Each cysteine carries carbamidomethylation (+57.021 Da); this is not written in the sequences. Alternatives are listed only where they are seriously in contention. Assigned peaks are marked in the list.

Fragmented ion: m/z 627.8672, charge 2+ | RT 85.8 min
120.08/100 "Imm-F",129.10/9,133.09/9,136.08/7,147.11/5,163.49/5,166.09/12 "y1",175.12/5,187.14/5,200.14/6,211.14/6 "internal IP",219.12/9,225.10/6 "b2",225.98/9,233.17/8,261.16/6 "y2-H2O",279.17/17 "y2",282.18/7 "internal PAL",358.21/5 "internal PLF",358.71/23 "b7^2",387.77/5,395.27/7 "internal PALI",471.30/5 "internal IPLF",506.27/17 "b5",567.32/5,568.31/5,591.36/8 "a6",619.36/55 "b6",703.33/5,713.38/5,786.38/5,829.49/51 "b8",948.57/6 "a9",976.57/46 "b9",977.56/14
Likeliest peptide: SHPALIPLFIF (confidence 0.99)
Modifications: none
Molecular formula: C64H95N13O13
Monoisotopic mass: 1253.7172 Da
Precursor mass error: +2.1 ppm
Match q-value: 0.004
Measured neutral mass: 1253.720 Da
Peptide ends: one end was not made by the enzyme

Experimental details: Sample species: Scophthalmus maximus. The sample: material: liver lipid droplets; time: 48 hours post-injection; treatment: PBS injection (control). The protease here was trypsin. Instrument: Q Exactive HF, HCD.